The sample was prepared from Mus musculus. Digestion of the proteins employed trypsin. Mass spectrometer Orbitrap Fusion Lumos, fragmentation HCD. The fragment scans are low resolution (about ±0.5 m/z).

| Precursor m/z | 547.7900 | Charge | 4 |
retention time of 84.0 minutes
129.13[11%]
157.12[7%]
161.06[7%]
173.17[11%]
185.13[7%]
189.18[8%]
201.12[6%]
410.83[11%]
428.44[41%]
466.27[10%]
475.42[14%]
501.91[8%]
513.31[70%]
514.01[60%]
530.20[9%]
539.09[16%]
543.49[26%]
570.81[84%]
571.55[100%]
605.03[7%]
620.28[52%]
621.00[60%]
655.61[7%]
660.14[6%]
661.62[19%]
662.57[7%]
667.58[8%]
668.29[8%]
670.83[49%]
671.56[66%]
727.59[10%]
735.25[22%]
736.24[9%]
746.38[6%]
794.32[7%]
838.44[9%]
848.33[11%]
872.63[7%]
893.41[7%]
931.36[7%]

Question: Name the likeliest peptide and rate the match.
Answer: STEKC[Carbamidomethyl]ELTVDGLPLSLNRR
Estimated confidence: almost certain
Lower-ranked matches: none in contention

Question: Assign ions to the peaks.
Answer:
ion	m/z
y10(2+)	570.81
y9(2+)	513.31
y11(2+)	620.28
y12(2+)	670.83
y7(2+)	428.44
prec-H2O(4+)	543.49
b6	735.25
b8(2+)	475.42
b7	848.33
y13(2+)	727.59
b6 13C	736.24
y7-NH3	838.44
b2	189.18
a2	161.06
b8-H2O	931.36
y1-H2O	157.12

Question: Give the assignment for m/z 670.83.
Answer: m/z 670.83 is identified as y12(2+), representing the last 12 residues (TVDGLPLSLNRR), charge 2+.

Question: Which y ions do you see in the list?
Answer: y7, y9, y10, y11, y12 and y13.